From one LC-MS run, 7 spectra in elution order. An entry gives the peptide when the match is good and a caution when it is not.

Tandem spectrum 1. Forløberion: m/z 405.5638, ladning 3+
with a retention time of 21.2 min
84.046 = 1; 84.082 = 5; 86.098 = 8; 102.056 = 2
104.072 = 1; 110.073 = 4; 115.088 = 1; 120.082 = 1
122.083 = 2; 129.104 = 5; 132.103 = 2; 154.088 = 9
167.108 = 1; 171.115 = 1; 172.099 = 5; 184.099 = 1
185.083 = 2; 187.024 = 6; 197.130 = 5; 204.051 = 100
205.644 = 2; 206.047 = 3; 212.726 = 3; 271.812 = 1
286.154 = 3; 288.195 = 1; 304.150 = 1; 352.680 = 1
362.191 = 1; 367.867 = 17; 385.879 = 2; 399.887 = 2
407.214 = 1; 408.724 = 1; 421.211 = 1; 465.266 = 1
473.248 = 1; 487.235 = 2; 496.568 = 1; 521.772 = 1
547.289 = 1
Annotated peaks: no assignments
Likeliest peptide: none found
Precursor neutral mass: 1213.670 Da

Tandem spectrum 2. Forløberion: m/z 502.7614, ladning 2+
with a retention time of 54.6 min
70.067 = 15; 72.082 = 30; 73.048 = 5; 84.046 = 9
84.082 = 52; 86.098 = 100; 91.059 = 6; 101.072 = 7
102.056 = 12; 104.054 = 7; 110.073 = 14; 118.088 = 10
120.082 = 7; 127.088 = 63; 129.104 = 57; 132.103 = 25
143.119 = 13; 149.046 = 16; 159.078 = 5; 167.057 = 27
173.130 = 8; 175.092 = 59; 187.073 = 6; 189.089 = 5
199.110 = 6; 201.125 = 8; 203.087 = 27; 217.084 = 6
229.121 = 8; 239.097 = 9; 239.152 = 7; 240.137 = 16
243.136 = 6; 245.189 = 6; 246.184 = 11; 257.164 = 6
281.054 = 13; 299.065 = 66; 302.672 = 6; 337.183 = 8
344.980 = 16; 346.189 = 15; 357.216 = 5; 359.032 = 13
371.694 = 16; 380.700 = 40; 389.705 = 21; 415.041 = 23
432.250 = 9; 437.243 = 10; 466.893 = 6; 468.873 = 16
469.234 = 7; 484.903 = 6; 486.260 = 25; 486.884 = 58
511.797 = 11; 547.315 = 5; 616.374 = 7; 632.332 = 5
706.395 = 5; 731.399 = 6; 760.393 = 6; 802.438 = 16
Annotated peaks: no assignments
Likeliest peptide: unidentified
Precursor neutral mass: 1003.508 Da

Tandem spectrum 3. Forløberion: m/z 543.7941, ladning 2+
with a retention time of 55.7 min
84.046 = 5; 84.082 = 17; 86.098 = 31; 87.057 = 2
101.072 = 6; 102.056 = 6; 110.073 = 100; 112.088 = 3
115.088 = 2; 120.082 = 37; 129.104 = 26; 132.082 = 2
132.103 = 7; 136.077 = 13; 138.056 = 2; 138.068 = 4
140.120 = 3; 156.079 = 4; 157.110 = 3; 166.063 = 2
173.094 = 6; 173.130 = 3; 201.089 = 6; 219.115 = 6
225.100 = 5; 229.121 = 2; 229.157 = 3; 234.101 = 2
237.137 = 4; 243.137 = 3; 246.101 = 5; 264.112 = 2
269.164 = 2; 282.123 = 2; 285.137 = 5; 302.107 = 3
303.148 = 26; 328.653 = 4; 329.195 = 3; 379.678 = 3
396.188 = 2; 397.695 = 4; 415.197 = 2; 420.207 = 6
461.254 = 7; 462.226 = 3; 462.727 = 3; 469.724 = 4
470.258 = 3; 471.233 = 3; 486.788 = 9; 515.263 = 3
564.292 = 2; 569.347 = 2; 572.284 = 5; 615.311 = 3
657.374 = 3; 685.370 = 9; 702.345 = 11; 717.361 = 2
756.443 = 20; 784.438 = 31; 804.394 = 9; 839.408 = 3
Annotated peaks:
303.15	y2
572.28	b5
685.37	b6
784.44	b7
461.25	b8++
285.14	y2-H2O
329.20	a3
657.37	a6
756.44	a7
173.09	int. EA-CO
201.09	int. EA
237.14	int. VH
84.05	E-H2O immonium
86.10	L/I immonium
101.07	Q immonium
102.06	E immonium
110.07	H immonium
112.09	R-NH3 immonium
120.08	F immonium
Likeliest peptide: REAQSLVHF 70%
Precursor neutral mass: 1085.574 Da

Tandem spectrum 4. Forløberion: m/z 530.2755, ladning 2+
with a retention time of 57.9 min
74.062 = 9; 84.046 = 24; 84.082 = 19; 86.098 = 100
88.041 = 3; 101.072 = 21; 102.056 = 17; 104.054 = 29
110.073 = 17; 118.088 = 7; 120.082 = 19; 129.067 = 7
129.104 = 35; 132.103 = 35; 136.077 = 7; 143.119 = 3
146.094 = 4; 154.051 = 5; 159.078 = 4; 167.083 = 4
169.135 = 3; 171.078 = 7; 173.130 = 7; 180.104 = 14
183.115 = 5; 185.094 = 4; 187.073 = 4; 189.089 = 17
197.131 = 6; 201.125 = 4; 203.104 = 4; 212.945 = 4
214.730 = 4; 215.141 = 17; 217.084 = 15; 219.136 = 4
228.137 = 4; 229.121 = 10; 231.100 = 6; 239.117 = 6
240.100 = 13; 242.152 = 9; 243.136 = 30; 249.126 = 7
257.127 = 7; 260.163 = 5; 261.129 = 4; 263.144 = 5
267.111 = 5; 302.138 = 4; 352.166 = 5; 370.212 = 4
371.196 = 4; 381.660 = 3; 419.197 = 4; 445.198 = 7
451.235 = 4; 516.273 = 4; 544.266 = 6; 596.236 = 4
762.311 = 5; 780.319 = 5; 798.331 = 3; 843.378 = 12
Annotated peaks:
132.10	y1
260.16	y2
243.14	b2
445.20	b4
544.27	b5
242.15	y2-H2O
370.21	y3-H2O
371.20	y3-NH3
215.14	a2
516.27	a5
302.14	int. SDV
84.05	E-H2O immonium
86.10	L/I immonium
88.04	D immonium
101.07	Q immonium
102.06	E immonium
Likeliest peptide: LESDVQQQL 90%
Matched intensity: 43% | Bond coverage: 5 of 8 | Precursor neutral mass: 1058.536 Da | Order not fixed by the main ion series: L1-E2, S3-D4

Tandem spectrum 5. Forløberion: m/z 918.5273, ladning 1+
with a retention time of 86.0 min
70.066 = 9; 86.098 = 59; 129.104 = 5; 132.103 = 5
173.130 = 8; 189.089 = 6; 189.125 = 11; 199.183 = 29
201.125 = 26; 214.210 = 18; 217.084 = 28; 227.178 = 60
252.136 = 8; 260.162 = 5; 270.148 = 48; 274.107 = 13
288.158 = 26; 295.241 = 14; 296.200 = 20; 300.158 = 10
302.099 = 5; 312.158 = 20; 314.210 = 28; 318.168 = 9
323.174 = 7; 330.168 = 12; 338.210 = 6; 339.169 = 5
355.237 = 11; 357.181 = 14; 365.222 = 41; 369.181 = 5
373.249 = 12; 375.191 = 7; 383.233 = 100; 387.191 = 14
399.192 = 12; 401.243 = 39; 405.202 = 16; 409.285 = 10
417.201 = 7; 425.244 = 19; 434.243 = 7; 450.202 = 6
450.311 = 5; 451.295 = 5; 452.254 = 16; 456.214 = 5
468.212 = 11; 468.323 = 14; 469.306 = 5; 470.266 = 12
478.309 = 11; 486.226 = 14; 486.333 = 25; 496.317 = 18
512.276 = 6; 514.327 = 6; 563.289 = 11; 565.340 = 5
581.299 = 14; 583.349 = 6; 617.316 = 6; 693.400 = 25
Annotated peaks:
132.10	y1
189.13	y2
318.17	y3
405.20	y4
227.18	b2
314.21	b3
401.24	b4
514.33	b5
300.16	y3-H2O
387.19	y4-H2O
383.23	b4-H2O
496.32	b5-H2O
583.35	b6-H2O
199.18	a2
373.25	a4
486.33	a5
270.15	int. LSS-H2O
274.11	int. SEG
288.16	int. LSS
312.16	int. ISE-H2O
330.17	int. ISE
375.19	int. SSIS
417.20	int. SISE
86.10	L/I immonium
Likeliest peptide: ILSSISEGL 80%; or LSLSLSADI 10%
Different peptides fit this precursor.
Precursor neutral mass: 917.520 Da

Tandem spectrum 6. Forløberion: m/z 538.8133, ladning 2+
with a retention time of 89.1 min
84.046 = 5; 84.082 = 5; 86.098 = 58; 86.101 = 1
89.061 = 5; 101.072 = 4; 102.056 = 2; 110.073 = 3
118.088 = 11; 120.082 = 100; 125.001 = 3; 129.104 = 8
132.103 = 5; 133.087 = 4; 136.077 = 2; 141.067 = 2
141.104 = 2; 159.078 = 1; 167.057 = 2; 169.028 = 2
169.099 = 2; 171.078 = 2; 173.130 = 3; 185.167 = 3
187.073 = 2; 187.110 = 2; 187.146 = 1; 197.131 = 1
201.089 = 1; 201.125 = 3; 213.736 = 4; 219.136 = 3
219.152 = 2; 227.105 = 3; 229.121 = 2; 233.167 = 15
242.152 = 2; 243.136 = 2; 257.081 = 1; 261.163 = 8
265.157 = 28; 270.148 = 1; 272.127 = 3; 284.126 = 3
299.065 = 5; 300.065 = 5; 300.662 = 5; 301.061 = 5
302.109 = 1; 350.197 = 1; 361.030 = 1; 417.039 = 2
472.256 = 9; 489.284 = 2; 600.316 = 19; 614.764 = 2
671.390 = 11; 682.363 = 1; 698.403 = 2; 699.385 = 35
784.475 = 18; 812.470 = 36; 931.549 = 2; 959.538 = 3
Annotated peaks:
118.09	y1
265.16	y2
472.26	b4
600.32	b5
300.66	b5++
699.39	b6
350.20	b6++
812.47	b7
959.54	b8
682.36	b6-NH3
671.39	a6
784.48	a7
931.55	a8
173.13	int. LS-CO
201.13	int. LS
233.17	int. LF-CO
261.16	int. LF
84.05	Q-NH3 immonium
86.10	L/I immonium
101.07	Q immonium
120.08	F immonium
Likeliest peptide: RLSDQVLFV 70%
Precursor neutral mass: 1075.612 Da

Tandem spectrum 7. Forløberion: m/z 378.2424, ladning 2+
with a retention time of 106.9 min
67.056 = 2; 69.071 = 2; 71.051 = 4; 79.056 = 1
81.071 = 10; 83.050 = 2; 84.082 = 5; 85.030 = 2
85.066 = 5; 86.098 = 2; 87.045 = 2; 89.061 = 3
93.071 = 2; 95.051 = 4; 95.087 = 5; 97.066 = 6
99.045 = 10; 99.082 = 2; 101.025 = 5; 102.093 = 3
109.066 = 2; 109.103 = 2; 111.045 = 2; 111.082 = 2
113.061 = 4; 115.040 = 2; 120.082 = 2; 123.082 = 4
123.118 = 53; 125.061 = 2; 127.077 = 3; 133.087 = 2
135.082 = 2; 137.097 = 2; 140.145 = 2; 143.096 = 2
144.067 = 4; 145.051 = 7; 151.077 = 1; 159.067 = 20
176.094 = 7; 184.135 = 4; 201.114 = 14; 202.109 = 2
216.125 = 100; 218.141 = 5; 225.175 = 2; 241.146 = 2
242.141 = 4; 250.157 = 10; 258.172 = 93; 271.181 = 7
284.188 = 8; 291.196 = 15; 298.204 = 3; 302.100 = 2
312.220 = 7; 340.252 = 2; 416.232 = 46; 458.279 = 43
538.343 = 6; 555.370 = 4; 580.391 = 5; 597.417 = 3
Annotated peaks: no assignments
Likeliest peptide: not identified
Precursor neutral mass: 754.470 Da

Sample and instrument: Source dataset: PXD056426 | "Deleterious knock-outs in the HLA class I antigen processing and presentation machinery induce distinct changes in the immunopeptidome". The biological source of the sample is Homo sapiens. Experimental condition: strain: HAP1; material: cultured cells; extract: HLA class I immunopeptides (W6/32 immunoprecipitation). Take into account that no protease digestion was applied to these peptides. Acquisition details: instrument Q Exactive HF, fragmentation HCD.